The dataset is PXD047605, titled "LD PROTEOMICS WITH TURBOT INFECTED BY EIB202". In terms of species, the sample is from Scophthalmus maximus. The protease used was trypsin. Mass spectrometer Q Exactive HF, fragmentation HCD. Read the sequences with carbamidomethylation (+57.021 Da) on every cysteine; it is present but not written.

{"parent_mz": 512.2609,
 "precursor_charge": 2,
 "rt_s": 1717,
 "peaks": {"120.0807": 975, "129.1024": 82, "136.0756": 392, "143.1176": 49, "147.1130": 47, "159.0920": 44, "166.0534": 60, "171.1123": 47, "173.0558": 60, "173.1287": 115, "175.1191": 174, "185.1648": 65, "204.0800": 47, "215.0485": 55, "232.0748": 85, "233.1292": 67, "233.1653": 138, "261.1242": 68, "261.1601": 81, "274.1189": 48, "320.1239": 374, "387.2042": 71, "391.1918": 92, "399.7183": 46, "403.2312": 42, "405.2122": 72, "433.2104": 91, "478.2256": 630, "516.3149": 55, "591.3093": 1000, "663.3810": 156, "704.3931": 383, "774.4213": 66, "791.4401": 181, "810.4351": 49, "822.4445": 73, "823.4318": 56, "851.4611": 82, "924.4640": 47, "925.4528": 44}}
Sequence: GDFLLSSER (confidence 99%)
Molecular formula: C44H70N12O16
Theoretical neutral mass: 1022.5033 Da
Error: +3.9 ppm
Share of listed intensity explained: 66%
Precursor neutral mass: 1022.507 Da
Order not fixed by the main ion series: G1-D2, S7-E8
What each peak is: y5 at 591.31 | F immonium at 120.08 | y4 at 478.23 | y6 at 704.39 | b3 at 320.12 | y1 at 175.12 | internal FL-CO at 233.17 | y3 at 391.19 | b4 at 433.21 | y7 at 851.46 | internal FL at 261.16 | a4 at 405.21 | b2 at 173.06